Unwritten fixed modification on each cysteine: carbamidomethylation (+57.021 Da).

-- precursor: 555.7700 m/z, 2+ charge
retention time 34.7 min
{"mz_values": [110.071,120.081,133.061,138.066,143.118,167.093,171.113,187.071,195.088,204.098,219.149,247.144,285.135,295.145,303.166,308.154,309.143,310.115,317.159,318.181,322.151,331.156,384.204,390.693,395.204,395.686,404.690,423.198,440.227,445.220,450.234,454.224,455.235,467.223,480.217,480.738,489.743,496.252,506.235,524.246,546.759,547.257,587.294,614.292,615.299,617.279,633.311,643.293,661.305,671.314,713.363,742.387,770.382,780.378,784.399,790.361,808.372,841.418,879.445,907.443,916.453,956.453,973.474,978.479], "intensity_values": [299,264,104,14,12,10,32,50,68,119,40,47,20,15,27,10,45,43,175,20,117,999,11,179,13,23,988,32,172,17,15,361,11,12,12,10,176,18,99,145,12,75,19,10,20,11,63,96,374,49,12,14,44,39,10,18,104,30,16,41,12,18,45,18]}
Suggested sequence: HGDLTHFVAN (99%)
PTMs: none
Calculated mass: 1109.5254 Da
Precursor error: +0.0 ppm
Peptide ends: one end was not made by the enzyme
Residues whose order the peaks leave open: none
Peak labels: 331.156 b6^2+, 404.690 b7^2+, 661.305 b6, 454.224 b8^2+, 110.071 imm. H, 120.081 imm. F, 489.743 b9^2+, 524.246 b5, 204.098 y2, 322.151 b6-18^2+, 808.372 b7, 133.061 y1, 506.235 b5-18, 643.293 b6-18, 547.257 p-17^2+, 195.088 b2, 633.311 a6, 187.071 y2-17, 671.314 y6-17, 247.144 internal-FV, 973.474 y9, 310.115 b3, 907.443 b8, 219.149 internal-FV-28, 780.378 a7, 171.113 internal-VA, 423.198 b4, 303.166 y3, 395.686 b7-18^2+, 285.135 internal-HF, 318.181 internal-FVA, 587.294 y5, 496.252 a5, 790.361 b7-18, 978.479 b9, 956.453 y9-17, 445.220 b8-18^2+, 879.445 a8, 450.234 y4, 395.204 a4, 467.223 internal-DLTH, 916.453 y8, 143.118 internal-VA-28, 546.759 p-18^2+, 384.204 internal-HFV, 480.738 b9-18^2+, 784.399 y7-17, 167.093 a2

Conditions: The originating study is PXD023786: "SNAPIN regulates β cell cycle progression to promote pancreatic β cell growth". Origin (species): Mus musculus. Conditions of this sample: strain: Min6; material: pancreatic beta cell line cells; treatment: anti-Flag pull-down; extract: Flag immunoprecipitation eluate. Enzyme used for proteolysis: trypsin. How were the spectra acquired? On Orbitrap Fusion Lumos, using HCD.